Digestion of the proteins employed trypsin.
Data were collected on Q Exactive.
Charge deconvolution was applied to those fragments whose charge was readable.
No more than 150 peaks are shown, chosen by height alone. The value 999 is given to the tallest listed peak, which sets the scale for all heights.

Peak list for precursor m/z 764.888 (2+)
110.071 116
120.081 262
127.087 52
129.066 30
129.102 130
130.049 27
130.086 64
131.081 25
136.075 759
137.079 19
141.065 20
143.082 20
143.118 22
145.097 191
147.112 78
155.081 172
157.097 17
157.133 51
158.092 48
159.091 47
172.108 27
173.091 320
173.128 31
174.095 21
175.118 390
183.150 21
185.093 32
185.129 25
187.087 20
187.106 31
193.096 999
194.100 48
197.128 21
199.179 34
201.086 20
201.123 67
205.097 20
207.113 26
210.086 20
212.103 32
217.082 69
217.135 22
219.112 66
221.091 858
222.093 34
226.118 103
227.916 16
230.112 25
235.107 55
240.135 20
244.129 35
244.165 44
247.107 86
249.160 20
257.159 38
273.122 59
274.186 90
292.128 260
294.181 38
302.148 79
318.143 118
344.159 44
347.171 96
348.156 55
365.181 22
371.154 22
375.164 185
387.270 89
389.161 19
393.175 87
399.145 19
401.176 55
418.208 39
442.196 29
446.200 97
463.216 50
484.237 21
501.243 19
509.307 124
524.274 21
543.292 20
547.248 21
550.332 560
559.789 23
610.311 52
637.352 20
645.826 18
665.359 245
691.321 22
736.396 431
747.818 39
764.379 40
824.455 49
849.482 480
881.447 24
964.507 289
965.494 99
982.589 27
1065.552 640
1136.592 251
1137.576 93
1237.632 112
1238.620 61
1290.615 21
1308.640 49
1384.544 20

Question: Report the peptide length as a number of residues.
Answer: Number of residues: 14.

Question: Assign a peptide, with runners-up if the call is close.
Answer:
1) GYATATDLADYLVR - 0.99

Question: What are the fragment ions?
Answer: 136.075 [immonium Y] | 137.079 [immonium Y isotope] | 145.097 [AT-CO internal] | 155.081 [AT-H2O internal] | 157.133 [LA-CO internal] | 158.092 [y_1-NH3] | 173.091 [AT internal] | 174.095 [AT internal isotope] | 175.118 [y_1] | 185.129 [LA internal] | 193.096 [a_2] | 194.100 [a_2 isotope] | 207.113 [YA-CO internal] | 217.082 [TD internal] | 221.091 [b_2] | 222.093 [b_2 isotope] | 226.118 [ATA-H2O internal] | 235.107 [YA internal] | 244.129 [ATA internal] | 257.159 [y_2-NH3] | 274.186 [y_2] | 292.128 [b_3] | 365.181 [a_4] | 375.164 [b_4-H2O] | 387.270 [y_3] | 393.175 [b_4] | 446.200 [b_5-H2O] | 463.216 [LADY internal] | 524.274 [y_9-H2O++] | 547.248 [b_6-H2O] | 550.332 [y_4] | 559.789 [y_10-H2O++] | 610.311 [y_11-H2O++] | 665.359 [y_5] | 736.396 [y_6] | 849.482 [y_7] | 964.507 [y_8] | 1065.552 [y_9] | 1136.592 [y_10] | 1237.632 [y_11]

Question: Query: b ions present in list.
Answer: b2, b3 and b4.